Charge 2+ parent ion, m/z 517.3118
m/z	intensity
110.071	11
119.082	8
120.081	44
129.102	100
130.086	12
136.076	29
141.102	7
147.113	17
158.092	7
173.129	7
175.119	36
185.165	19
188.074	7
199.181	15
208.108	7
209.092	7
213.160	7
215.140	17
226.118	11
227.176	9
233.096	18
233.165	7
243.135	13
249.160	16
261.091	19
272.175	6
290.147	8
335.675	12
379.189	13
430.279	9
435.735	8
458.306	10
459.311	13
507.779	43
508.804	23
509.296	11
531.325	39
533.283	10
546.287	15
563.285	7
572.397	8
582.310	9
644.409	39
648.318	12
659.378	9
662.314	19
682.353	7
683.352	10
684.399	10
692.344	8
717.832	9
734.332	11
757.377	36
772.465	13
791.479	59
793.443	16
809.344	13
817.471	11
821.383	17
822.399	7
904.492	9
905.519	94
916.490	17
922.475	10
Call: KNFLTAAIR
Assignment confidence: very strong, 99%
Mods: none
Theoretical neutral mass: 1032.6080 Da
Mass error: +1.0 ppm
Backbone bonds with an ion: 6 of 8
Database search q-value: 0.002
Source protein: Sterol-4-alpha-carboxylate 3-dehydrogenase, decarboxylating (Nsdhl, Q9R1J0)
Residues: 180-188
Ions assigned: 120.08 -> immonium F; 158.09 -> y1-NH3; 175.12 -> y1; 226.12 -> b2-NH3; 430.28 -> y4; 508.80 -> precursor-NH3²⁺; 531.33 -> y5; 644.41 -> y6; 791.48 -> y7; 905.52 -> y8

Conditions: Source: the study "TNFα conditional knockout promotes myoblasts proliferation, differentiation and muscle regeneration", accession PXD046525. The biological material was derived from Mus musculus. Experimental condition: material: primary myoblasts; genotype: floxed control (Tnf flox); time: 2 days differentiation; extract: cytoplasmic protein fraction. Proteins were cut into peptides with trypsin. Spectra from Orbitrap Exploris 480, fragmentation method HCD.